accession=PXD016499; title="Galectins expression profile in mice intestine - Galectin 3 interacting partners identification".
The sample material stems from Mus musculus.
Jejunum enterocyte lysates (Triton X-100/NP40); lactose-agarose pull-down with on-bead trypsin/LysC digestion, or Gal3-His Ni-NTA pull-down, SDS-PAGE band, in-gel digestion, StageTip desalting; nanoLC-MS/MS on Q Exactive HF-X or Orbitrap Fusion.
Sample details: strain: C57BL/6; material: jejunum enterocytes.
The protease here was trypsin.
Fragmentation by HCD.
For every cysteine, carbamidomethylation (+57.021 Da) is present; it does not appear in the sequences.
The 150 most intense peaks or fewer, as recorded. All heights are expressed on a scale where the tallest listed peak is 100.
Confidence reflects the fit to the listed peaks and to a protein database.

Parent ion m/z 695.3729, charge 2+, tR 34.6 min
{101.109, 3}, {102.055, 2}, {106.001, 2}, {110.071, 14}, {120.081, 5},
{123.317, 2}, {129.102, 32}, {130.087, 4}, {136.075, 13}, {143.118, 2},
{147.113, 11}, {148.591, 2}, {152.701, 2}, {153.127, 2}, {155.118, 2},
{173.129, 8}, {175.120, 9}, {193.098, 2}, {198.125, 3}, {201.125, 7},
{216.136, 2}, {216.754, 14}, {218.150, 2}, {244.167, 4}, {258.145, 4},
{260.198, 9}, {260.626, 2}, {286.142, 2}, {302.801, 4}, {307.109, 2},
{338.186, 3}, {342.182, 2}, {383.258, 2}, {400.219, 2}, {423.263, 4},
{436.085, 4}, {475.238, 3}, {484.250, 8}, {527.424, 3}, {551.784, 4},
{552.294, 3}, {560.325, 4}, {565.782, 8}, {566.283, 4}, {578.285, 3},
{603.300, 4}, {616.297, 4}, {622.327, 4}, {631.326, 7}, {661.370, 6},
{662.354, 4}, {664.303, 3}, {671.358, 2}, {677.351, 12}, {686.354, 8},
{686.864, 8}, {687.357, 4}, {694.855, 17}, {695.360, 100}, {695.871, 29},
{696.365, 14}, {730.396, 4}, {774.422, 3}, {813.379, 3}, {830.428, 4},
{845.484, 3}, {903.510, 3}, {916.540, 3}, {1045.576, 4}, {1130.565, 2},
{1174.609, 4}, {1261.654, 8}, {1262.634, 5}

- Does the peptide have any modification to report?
  No reportable modification.

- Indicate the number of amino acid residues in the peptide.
  Residue count: 12.

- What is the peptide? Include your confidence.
  KSEEAAITHYLK
Estimated confidence: 99%

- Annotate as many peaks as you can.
  101.109 a1+, 102.055 imm(E), 110.071 imm(H), 129.102 y1-H2O+, 130.087 y1-NH3+, 136.075 imm(Y), 147.113 y1+, 198.125 b2-H2O+, 216.136 b2+, 260.198 y2+, 423.263 y3+, 475.238 b9-H2O++, 484.250 b9++, 560.325 y4+, 565.782 b10++, 566.283 b10++ 13C, 616.297 b6+, 622.327 b11++, 631.326 y11++, 661.370 y5+, 686.864 parent-NH3++, 830.428 b8+, 845.484 y7+, 916.540 y8+, 1045.576 y9+, 1130.565 b10+, 1174.609 y10+, 1261.654 y11+

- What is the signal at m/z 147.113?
  Assignment for m/z 147.113: y1+, i.e. the last residue (K), charge 1+.